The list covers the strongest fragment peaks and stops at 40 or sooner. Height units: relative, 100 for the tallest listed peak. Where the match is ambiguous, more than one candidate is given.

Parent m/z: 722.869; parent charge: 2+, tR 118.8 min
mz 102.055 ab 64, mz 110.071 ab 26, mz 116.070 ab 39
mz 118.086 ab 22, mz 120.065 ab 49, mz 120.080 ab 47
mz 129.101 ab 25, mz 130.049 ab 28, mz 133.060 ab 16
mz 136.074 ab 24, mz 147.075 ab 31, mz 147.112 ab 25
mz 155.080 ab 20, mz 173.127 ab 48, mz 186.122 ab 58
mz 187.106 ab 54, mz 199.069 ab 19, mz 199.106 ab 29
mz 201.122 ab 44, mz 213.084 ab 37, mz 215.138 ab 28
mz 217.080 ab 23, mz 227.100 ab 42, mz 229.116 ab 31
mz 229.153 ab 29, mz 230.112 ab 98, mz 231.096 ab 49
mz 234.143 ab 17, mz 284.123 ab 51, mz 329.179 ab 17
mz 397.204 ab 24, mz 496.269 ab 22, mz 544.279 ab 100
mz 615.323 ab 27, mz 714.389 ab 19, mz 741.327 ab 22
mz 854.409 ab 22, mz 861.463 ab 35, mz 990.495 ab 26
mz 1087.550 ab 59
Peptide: (-17.03)-QFVPEFVHMLSK, 99%
Modified residues: cyclisation to pyroglutamate on the N-terminus; Elemental formula: C69H101N15O17S; Calculated monoisotopic mass: 1443.7221 Da; Share of listed intensity explained: 33%; Bond coverage: 7 of 11; Observed mass: 1443.723 Da; Residues the ladder does not order: Q1-V3, H8-L10
Identified fragments: 544.279 (y9++); 102.055 (Imm-E); 1087.550 (y9); 120.080 (Imm-F); 861.463 (y7); 615.323 (y5); 110.071 (Imm-H); 990.495 (y8); 129.101 (y1-H2O); 147.112 (y1); 714.389 (y6); 234.143 (y2)

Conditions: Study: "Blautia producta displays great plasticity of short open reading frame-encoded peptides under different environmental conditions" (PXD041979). Source organism: Blautia producta ATCC 27340 = DSM 2950. These conditions combined YCFA or BHI medium, different pH values and supplements (yeast extract, short-chain fatty acids or LPS). Full proteomes and low-molecular-weight fractions (after acidic or basic depletion of large proteins) were analysed by bottom-up proteomics, and two conditions were also analysed by top-down proteomics. Conditions of this sample: strain: DSM 2950; genome: CP039126; material: cells; time: exponential phase; medium: YCFA; extract: low-molecular-weight fraction, basic depletion (ACN/TEAB). Protease for the digest: trypsin. The fragments were produced by HCD.